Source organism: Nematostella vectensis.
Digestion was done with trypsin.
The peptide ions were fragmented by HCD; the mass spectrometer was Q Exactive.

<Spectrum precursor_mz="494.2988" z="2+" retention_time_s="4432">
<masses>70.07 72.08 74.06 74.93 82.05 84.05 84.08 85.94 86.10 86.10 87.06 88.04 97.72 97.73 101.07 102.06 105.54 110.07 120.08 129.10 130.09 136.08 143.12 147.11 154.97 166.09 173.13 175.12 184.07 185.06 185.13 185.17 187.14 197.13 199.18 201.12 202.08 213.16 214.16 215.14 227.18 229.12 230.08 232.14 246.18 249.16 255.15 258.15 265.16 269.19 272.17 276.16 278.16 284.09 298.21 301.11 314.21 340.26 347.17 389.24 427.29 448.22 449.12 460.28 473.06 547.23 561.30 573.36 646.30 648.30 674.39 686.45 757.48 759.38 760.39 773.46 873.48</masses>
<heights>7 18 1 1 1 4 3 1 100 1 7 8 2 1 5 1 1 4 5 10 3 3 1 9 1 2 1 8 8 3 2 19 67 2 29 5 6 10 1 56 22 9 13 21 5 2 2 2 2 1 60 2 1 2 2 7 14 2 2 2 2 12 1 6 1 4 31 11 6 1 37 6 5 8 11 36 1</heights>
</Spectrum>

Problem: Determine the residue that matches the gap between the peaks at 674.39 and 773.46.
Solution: The spacing of 99.07 matches valine (V), whose residue mass is 99.07.

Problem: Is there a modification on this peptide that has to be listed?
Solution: No, none.

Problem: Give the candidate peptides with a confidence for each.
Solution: TLVIITDGR (0.99)

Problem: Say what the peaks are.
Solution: 72.08 -> Imm-V, 74.06 -> a1, 86.10 -> Imm-L/I, 88.04 -> Imm-D, 175.12 -> y1, 185.17 -> int LV-CO, 187.14 -> a2, 197.13 -> b2-H2O, 213.16 -> int LV, 215.14 -> b2, 232.14 -> y2, 314.21 -> b3, 347.17 -> y3, 427.29 -> b4, 448.22 -> y4, 561.30 -> y5, 674.39 -> y6, 773.46 -> y7
Likely also present: LLIVC[Carbamidomethyl]DPR (2+, m/z 493.28): 227.18 -> b2, 272.17 -> y2, 340.26 -> b3, 547.23 -> y4, 646.30 -> y5, 759.38 -> y6